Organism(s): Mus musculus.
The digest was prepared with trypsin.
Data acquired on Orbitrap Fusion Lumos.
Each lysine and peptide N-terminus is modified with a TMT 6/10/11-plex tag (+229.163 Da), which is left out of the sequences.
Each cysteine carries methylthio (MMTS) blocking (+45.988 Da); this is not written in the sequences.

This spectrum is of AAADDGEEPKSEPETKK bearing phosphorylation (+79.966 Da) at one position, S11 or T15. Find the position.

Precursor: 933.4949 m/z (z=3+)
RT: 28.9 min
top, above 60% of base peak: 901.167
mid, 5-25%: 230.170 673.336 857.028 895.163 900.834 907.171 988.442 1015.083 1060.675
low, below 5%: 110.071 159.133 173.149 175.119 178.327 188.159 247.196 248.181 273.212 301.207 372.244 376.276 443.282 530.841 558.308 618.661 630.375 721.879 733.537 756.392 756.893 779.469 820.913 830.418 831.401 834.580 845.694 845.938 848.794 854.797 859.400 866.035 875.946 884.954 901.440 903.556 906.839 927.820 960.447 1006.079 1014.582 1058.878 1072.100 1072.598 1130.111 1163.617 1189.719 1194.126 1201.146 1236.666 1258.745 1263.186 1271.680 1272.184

y5(2+) at 530.841, y3 at 834.580 and y5 at 1060.675 can be matched with the modification on S11, but not with it on T15. The modification resides on S11; written in full, AAADDGEEPKS[Phospho]EPETKK.

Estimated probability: 0.99
What each peak is: 230.170 = intact tag | 273.212 = a1 | 301.207 = b1 | 372.244 = b2 | 376.276 = y1 | 443.282 = b3 | 530.841 = y5(2+) | 558.308 = b4 | 673.336 = b5 | 721.879 = b10(2+) | 733.537 = y2 | 756.392 = b11-H3PO4(2+) | 820.913 = b12-H3PO4(2+) | 831.401 = a7 | 834.580 = y3 | 857.028 = y9-H3PO4(2+) | 859.400 = b7 | 900.834 = precursor-H3PO4(3+) | 927.820 = precursor-NH3(3+) | 960.447 = a8 | 988.442 = b8 | 1014.582 = y12-H3PO4(2+) | 1015.083 = y12-H3PO4(2+) M+1 | 1060.675 = y5 | 1072.100 = y13-H3PO4(2+) | 1189.719 = y6 | 1258.745 = y7-H3PO4